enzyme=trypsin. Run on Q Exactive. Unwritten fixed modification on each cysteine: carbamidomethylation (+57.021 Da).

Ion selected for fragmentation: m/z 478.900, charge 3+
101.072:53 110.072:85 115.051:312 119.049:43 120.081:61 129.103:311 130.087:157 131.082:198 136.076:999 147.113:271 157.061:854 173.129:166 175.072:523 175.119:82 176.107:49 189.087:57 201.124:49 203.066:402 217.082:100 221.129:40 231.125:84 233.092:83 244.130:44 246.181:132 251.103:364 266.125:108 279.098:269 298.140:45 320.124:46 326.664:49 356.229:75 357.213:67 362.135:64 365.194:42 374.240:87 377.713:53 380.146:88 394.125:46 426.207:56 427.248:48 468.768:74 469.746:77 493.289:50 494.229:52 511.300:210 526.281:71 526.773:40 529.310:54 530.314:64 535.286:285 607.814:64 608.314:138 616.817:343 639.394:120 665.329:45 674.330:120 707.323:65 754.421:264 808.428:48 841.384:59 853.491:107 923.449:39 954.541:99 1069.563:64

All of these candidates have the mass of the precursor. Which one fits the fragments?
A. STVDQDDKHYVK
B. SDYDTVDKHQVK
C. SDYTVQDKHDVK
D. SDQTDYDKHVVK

B fits best. How many b and y ions does each candidate match? 4 for A, 15 for B, 7 for C and 6 for D.

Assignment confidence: 0.99
Peak labels:
- 101.07: Imm-Q
- 110.07: Imm-H
- 129.10: y1-18
- 130.09: y1-17
- 136.08: Imm-Y
- 147.11: y1
- 173.13: internal TV-28
- 175.07: a2
- 189.09: internal DT-28
- 201.12: internal TV
- 203.07: b2
- 217.08: internal DT
- 244.13: internal DK
- 246.18: y2
- 251.10: internal DY-28
- 266.13: internal HQ
- 279.10: internal DY
- 356.23: y3-18
- 357.21: y3-17
- 362.14: internal YDT-18
- 365.19: internal HQV
- 374.24: y3
- 377.71: y6^2
- 380.15: internal YDT
- 394.13: internal DYD
- 427.25: y7^2
- 468.77: y8-18^2
- 493.29: y4-18
- 511.30: y4
- 526.28: y9-18^2
- 526.77: y9-17^2
- 535.29: y9^2
- 607.81: y10-18^2
- 616.82: y10^2
- 639.39: y5
- 665.33: y11-18^2
- 674.33: y11^2
- 754.42: y6
- 853.49: y7
- 954.54: y8
- 1069.56: y9